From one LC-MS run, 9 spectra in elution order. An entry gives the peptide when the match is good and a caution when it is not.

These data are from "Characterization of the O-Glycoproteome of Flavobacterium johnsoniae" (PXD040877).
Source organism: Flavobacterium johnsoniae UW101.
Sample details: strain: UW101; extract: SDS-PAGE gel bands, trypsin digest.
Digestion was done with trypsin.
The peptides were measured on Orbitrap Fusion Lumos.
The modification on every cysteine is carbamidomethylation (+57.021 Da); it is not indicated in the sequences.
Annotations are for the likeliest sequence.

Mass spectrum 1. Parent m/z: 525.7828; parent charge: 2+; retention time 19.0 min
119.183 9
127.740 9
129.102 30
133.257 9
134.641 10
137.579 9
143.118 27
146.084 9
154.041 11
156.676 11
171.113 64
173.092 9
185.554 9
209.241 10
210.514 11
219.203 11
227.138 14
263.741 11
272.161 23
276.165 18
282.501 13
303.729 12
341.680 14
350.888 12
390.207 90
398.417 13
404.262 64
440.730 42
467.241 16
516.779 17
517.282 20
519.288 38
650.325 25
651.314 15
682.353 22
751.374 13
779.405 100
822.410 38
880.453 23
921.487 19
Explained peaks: {"y(3) +TRK": 404.262, "y(4) +N[Deamidated]": 519.288, "y(5) +Y": 682.353, "y(5)++": 341.680, "y(6) +P": 779.405, "y(6)++": 390.207, "y(7) +T": 880.453, "y(7)++": 440.730, "b(2) +VA": 171.113, "b(3) +T": 272.161, "y(1)-H2O": 129.102, "y(8)-H2O++": 467.241, "a(2)": 143.118, "parent-H2O++": 516.779, "internal AT": 173.092, "parent-H2O++ M+1": 517.282}
Putative peptide: VATPYN[Deamidated]TRK, confident, 98%
Molecular formula: C46H75N13O15; Bonds covered: 5 of 8; From protein: Carbohydrate binding module family 6 protein (Fjoh_3324, A5FEN6); Order not fixed by the main ion series: V1-A2, T7-K9

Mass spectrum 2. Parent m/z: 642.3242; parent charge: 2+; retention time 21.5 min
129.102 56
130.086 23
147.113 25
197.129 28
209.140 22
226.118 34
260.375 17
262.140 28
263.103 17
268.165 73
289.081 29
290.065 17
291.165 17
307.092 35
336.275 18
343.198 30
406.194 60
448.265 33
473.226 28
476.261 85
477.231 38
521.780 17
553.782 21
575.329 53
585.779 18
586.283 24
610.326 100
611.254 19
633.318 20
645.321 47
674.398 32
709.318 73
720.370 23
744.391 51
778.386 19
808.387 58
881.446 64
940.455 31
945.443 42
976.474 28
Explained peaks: {"y(1) +K": 147.113, "y(2) +D": 262.140, "y(6)": 709.318, "y(7) +V": 808.387, "y(8) +H": 945.443, "y(8)++": 473.226, "b(2) +[Delta:H(2)C(2)]-LG": 197.129, "b(3) +A": 268.165, "b(5) +AH": 476.261, "b(6) +V": 575.329, "b(7) +V": 674.398, "y(1)-H2O": 129.102, "y(1)-NH3": 130.086, "y(6)-CH4SO": 645.321, "y(7)-CH4SO": 744.391, "y(8)-CH4SO": 881.446, "a(5)": 448.265, "parent-CH4SO++": 610.326, "parent-H2O++": 633.318}
Putative peptide: [Delta:H(2)C(2)]-LGAAHVVNSM[Oxidation]DK, likely, 75%; alternatively something else, unlikely, 25%

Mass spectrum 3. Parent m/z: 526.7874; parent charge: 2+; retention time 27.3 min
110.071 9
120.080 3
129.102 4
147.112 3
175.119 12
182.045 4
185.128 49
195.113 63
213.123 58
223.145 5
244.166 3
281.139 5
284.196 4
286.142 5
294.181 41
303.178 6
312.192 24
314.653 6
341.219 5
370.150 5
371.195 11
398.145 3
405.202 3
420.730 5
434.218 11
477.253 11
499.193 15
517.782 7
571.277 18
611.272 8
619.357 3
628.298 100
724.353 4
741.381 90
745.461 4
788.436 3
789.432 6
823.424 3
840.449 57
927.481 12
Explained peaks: {"y(1) +R": 175.119, "y(2) +Q": 303.178, "y(3) +M": 434.218, "y(4) +H": 571.277, "y(4)++": 286.142, "y(5) +G": 628.298, "y(5)++": 314.653, "y(6) +L": 741.381, "y(6)++": 371.195, "y(7) +V": 840.449, "y(7)++": 420.730, "y(8) +S": 927.481, "b(2) +[Delta:H(2)C(2)]-VS": 213.123, "b(3) +V": 312.192, "b(6) +LGH": 619.357, "y(5)-NH3": 611.272, "y(6)-NH3": 724.353, "y(7)-NH3": 823.424, "b(2)-H2O": 195.113, "b(3)-H2O": 294.181, "a(2)": 185.128, "a(3)": 284.196, "parent-H2O++": 517.782, "imm. H": 110.071}
Putative peptide: [Delta:H(2)C(2)]-VSVLGHMQR, probable, 85%; alternatively something else, unlikely, 15%
Bonds covered: 8 of 8; From protein: ATP-dependent 6-phosphofructokinase (pfkA, A5FB25); Order not fixed by the main ion series: none

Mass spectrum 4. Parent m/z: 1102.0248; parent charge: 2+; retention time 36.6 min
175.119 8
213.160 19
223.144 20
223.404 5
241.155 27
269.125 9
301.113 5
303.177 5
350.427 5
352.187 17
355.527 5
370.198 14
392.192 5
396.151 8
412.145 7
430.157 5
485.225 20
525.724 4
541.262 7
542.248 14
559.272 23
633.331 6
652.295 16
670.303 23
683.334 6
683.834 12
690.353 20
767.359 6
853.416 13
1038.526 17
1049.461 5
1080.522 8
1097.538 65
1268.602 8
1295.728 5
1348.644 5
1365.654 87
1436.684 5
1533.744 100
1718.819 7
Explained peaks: {"y(1) +R": 175.119, "y(2) +Q": 303.177, "y(6)": 633.331, "y(7) +G": 690.353, "y(8) +Y": 853.416, "y(10) +PF": 1097.538, "y(12) +GN": 1268.602, "y(13) +P": 1365.654, "y(13)++": 683.334, "y(14) +A": 1436.684, "y(15) +P": 1533.744, "y(17) +GQ": 1718.819, "b(2) +[Delta:H(2)C(2)]-LT": 241.155, "b(3) +E": 370.198, "b(4) +D": 485.225, "b(5) +G": 542.248, "b(6) +Q": 670.303, "b(7) +P": 767.359, "b(2)-H2O": 223.144, "b(3)-H2O": 352.187, "b(6)-H2O": 652.295, "a(2)": 213.160, "internal PGN": 269.125, "internal DGQ": 301.113, "internal EDGQ": 430.157}
Putative peptide: [Delta:H(2)C(2)]-LTEDGQPAPGNPFYGSGSVQR, probable, 90%
Bonds covered: 14 of 20; From protein: Carbohydrate binding module family 6 protein (Fjoh_3324, A5FEN6); Order not fixed by the main ion series: L1-T2, G10-N11, P12-F13, S16-V19

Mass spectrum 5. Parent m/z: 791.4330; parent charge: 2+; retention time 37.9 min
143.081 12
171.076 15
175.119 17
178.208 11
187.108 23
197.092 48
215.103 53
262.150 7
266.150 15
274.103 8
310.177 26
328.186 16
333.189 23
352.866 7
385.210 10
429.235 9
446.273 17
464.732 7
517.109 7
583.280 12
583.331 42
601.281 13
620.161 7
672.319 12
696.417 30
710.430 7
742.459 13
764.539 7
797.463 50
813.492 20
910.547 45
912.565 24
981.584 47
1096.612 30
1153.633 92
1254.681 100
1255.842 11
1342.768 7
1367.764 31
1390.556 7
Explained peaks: {"y(1) +R": 175.119, "y(2) +S": 262.150, "y(3) +A": 333.189, "y(4) +L": 446.273, "y(5) +H": 583.331, "y(6) +L": 696.417, "y(7) +T": 797.463, "y(8) +L": 910.547, "y(9) +A": 981.584, "y(10) +D": 1096.612, "y(11) +G": 1153.633, "y(12) +T": 1254.681, "y(13) +L": 1367.764, "b(2) +[Delta:H(2)C(2)]-TS": 215.103, "b(3) +L": 328.186, "b(4) +T": 429.235, "b(6) +GD": 601.281, "b(7) +A": 672.319, "b(2)-H2O": 197.092, "b(3)-H2O": 310.177, "a(2)": 187.108, "internal TGD": 274.103}
Putative peptide: [Delta:H(2)C(2)]-TSLTGDALTLHLASR, probable, 90%
Bonds covered: 13 of 14; From protein: Candidate endoglucanase or xyloglucanase Glycoside hydrolase family 5 (Fjoh_0774, A5FLW7); Order not fixed by the main ion series: T1-S2

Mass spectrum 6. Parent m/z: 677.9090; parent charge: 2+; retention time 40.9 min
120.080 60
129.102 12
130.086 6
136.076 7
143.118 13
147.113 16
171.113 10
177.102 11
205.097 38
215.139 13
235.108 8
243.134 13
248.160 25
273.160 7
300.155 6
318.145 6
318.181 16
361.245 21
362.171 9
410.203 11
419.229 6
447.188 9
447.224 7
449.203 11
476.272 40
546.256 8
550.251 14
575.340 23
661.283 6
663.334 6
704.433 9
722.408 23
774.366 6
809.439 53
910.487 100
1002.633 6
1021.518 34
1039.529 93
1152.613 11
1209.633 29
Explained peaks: {"y(1) +K": 147.113, "y(6)": 704.433, "y(9) +GLK": 1002.633, "b(5)": 410.203, "y(1)-H2O": 129.102, "y(1)-NH3": 130.086, "imm. Y": 136.076}
Putative peptide: AN[Ammonia-loss]ALGLKPLAYIK, unlikely, 35%; alternatively something else, likely, 65%

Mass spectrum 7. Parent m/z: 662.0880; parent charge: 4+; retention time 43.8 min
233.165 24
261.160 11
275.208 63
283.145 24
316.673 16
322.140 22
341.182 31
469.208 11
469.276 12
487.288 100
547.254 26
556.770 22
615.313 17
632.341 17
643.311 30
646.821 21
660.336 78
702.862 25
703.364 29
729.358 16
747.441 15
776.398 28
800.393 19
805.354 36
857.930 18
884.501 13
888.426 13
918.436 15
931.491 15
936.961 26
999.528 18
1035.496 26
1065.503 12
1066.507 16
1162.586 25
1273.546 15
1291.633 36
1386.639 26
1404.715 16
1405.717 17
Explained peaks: {"y(2) +KK": 275.208, "y(4) +PD": 487.288, "y(6) +FI": 747.441, "y(7) +H": 884.501, "y(8) +D": 999.528, "y(9) +Y": 1162.586, "y(10) +E": 1291.633, "y(11) +I": 1404.715, "y(11)++": 702.862, "y(12)++ +F": 776.398, "y(13)++ +Y": 857.930, "y(15)++ +SA": 936.961, "b(4)": 547.254, "b(5) +L": 660.336, "b(8) +ISA": 931.491, "y(4)-H2O": 469.276, "b(5)-NH3": 643.311, "a(5)": 632.341, "internal FI-CO": 233.165, "internal FI": 261.160, "internal SAY": 322.140, "internal PDK": 341.182, "internal SAYF": 469.208, "y(11)++ M+1": 703.364, "y(11) M+1": 1405.717}
Putative peptide: [Delta:H(2)C(2)]-DKYNLISAYFIEYDHFIPDKK, likely, 80%; alternatively something else, unlikely, 20%

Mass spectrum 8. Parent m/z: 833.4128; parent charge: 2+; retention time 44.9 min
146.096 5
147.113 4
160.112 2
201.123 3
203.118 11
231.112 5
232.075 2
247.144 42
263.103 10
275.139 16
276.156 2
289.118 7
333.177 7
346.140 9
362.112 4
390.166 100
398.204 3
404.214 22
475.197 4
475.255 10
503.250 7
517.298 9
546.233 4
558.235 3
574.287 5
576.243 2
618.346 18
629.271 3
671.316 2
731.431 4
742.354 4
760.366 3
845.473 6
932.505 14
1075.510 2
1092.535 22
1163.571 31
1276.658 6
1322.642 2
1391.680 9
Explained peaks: {"y(1) +K": 147.113, "y(2) +E": 276.156, "y(3) +G": 333.177, "y(4) +A": 404.214, "y(5) +I": 517.298, "y(6) +T": 618.346, "y(7) +I": 731.431, "y(8) +N": 845.473, "y(9) +S": 932.505, "y(10) +C": 1092.535, "y(11) +A": 1163.571, "y(12) +I": 1276.658, "y(13) +D": 1391.680, "b(2) +[Delta:H(2)C(2)]-TF": 275.139, "b(3) +D": 390.166, "b(4) +I": 503.250, "b(5) +A": 574.287, "y(10)-NH3": 1075.510, "a(2)": 247.144, "a(4)": 475.255, "internal AC": 232.075, "internal FD": 263.103, "internal CSN": 362.112, "internal CSNI": 475.197}
Putative peptide: [Delta:H(2)C(2)]-TFDIACSNITIAGEK, probable, 85%; alternatively something else, unlikely, 15%
Bonds covered: 13 of 14; From protein: Hypothetical lipoprotein (Fjoh_1874, A5FIR7); Order not fixed by the main ion series: T1-F2

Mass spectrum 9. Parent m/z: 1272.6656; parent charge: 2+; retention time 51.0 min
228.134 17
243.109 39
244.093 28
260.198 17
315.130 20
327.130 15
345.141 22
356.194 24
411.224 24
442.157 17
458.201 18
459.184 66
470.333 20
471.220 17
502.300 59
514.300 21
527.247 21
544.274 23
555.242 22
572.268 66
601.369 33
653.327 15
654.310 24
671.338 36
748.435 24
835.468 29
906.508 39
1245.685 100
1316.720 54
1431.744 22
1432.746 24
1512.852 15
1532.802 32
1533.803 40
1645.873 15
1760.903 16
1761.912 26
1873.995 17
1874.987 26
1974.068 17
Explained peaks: {"y(2) +IK": 260.198, "y(4) +NQ": 502.300, "y(5) +V": 601.369, "y(6) +F": 748.435, "y(7) +S": 835.468, "y(8) +A": 906.508, "y(11) +PLE": 1245.685, "y(12) +A": 1316.720, "y(13) +D": 1431.744, "y(14) +T": 1532.802, "y(15) +L": 1645.873, "y(16) +D": 1760.903, "y(17) +L": 1873.995, "b(3) +TN[Deamidated]Q": 345.141, "b(4) +N": 459.184, "b(5) +I": 572.268, "b(6) +V": 671.338, "b(3)-H2O": 327.130, "b(4)-NH3": 442.157, "b(5)-NH3": 555.242, "b(6)-H2O": 653.327, "b(6)-NH3": 654.310, "a(5)": 544.274, "internal NI": 228.134, "internal QN": 243.109, "internal N[Deamidated]Q": 244.093, "internal QNI": 356.194, "internal APLE": 411.224, "internal N[Deamidated]QNI": 471.220, "y(13) M+1": 1432.746, "y(14) M+1": 1533.803, "y(16) M+1": 1761.912, "y(17) M+1": 1874.987}
Putative peptide: TN[Deamidated]QNIVLDLTDAPLEASFVNQIK, probable, 95%
Molecular formula: C112H182N28O39; Bonds covered: 16 of 22; From protein: Peptidase S8 and S53, subtilisin, kexin, sedolisin (Fjoh_2389, A5FHB0); Order not fixed by the main ion series: T1-Q3, P13-E15, N20-Q21, I22-K23